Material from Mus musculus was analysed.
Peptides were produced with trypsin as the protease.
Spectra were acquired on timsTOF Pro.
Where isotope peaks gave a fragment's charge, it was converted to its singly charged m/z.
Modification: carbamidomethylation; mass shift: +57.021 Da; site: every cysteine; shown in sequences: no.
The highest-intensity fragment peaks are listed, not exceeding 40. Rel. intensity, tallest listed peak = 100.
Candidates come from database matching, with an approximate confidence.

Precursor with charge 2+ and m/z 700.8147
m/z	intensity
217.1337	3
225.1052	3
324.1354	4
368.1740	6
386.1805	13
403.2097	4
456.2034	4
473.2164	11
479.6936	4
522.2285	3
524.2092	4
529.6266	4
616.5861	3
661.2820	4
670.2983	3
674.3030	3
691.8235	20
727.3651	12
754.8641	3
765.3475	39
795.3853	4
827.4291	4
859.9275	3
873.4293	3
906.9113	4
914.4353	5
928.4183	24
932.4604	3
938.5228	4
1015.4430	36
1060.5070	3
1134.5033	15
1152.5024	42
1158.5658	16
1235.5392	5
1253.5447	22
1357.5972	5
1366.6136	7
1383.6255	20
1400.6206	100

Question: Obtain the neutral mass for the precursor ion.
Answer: M = (m/z − 1.00728) × 2 = 1399.615 Da.

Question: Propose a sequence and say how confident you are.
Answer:
- FTHSYPFCWR, very strong, 99%

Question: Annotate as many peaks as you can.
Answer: 765.3475 (y5) | 928.4183 (y6) | 1015.4430 (y7) | 1152.5024 (y8) | 1253.5447 (y9) | 386.1805 (b3) | 473.2164 (b4) | 1134.5033 (y8-H2O) | 1235.5392 (y9-H2O) | 368.1740 (b3-H2O) | 1400.6206 (p)

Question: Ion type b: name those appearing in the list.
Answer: b3 and b4.